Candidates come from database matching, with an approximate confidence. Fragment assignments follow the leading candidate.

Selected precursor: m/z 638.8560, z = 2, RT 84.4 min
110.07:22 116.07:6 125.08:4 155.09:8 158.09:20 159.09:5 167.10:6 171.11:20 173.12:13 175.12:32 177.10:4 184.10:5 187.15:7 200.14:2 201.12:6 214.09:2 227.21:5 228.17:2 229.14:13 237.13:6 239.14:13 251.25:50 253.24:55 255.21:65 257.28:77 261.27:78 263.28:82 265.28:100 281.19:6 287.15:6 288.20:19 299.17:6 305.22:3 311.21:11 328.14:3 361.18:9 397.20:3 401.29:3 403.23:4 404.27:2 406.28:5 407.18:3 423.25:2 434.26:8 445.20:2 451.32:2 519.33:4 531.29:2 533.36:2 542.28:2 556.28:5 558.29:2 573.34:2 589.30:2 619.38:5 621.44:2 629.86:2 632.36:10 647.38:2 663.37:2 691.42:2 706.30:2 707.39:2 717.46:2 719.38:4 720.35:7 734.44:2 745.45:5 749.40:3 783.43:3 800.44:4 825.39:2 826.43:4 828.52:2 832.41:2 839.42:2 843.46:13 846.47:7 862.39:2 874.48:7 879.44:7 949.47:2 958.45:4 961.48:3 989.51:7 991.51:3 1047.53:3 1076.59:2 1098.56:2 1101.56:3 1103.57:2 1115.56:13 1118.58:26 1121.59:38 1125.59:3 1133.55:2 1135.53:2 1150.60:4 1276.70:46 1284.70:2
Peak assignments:
m/z 175.12: y1+
m/z 288.20: y2+
m/z 403.23: y3+
m/z 843.46: y7+
m/z 434.26: b1+
m/z 632.36: b3+
m/z 745.45: b4+
m/z 874.48: b5+
m/z 989.51: b6+
m/z 158.09: y1-NH3+
m/z 826.43: y7-NH3+
m/z 1276.70: precursor+
m/z 305.22: whole tag
Best hit: [TMTpro]-EPTLEDIR (prob. 90%)
Modifications: a TMTpro tag on the N-terminus
Calculated mass: 1275.6995 Da
Precursor mass error: -1.6 ppm
Intensity explained: 16%
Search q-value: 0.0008
Measured neutral mass: 1275.697 Da
Order taken from the database: P2-T3

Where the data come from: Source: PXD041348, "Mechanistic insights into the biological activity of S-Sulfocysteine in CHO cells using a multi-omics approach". The sample comes from Cricetulus griseus. Recorded for this sample: run type: fraction series; strain: CHO-K1 GS; material: cells; extract: tryptic peptides, high pH reversed-phase fraction; fraction: fraction 1. The proteins had been digested by trypsin. Spectrometer: timsTOF Pro.